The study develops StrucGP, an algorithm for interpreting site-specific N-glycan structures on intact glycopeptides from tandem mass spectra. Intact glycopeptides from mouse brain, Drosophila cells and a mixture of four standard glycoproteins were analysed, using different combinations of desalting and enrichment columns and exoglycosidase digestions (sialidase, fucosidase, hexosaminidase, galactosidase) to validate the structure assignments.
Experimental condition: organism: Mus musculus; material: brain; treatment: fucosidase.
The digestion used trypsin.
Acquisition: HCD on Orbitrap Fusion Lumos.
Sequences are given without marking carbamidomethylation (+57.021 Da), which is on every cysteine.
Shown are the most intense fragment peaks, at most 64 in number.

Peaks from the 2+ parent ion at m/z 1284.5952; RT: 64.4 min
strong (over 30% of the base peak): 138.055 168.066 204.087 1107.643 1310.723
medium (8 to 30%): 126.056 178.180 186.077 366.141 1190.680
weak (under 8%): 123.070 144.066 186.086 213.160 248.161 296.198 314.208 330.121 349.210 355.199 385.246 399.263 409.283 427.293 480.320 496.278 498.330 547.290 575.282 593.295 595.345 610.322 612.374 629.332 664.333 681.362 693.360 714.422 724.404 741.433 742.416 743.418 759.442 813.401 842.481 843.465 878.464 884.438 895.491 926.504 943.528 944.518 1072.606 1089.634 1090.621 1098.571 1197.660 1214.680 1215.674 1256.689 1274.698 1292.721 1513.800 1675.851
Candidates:
1) VLTLAN[Glycan:HexNAc4Hex4]FTTK [fairly high, 90%]
Molecular formula: C107H178N16O55
Mass error: +5.3 ppm
Intensity explained: 79%
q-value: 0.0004
From protein: Thy-1 membrane glycoprotein (Thy1, P01831)
Position in protein: 89-98
Taxon: Mus musculus
Residues the ladder does not order: V1-L2, T9-K10
Fragment annotation: 138.055 oxonium HexNAc fragment | 144.066 oxonium HexNAc fragment | 168.066 oxonium HexNAc-2H2O | 186.077 oxonium HexNAc-H2O | 186.086 int. AN | 204.087 oxonium HexNAc | 213.160 b2 | 248.161 y2 | 296.198 b3-18 | 314.208 b3 | 349.210 y3 | 366.141 oxonium HexHexNAc | 399.263 int. LTLA | 409.283 b4-18 | 427.293 b4 | 480.320 b5-18 | 496.278 y4 | 498.330 b5 | 593.295 y5-17 | 595.345 b6-17 | 610.322 y5 | 612.374 b6 | 664.333 y6-17 | 681.362 y6 | 741.433 b7-18 | 742.416 b7-17 | 759.442 b7 | 842.481 b8-18 | 843.465 b8-17 | 878.464 y8-17 | 895.491 y8 | 943.528 b9-18 | 944.518 b9-17 | 1107.643 Y0 | 1310.723 Y1 | 1513.800 Y2 | 1675.851 Y3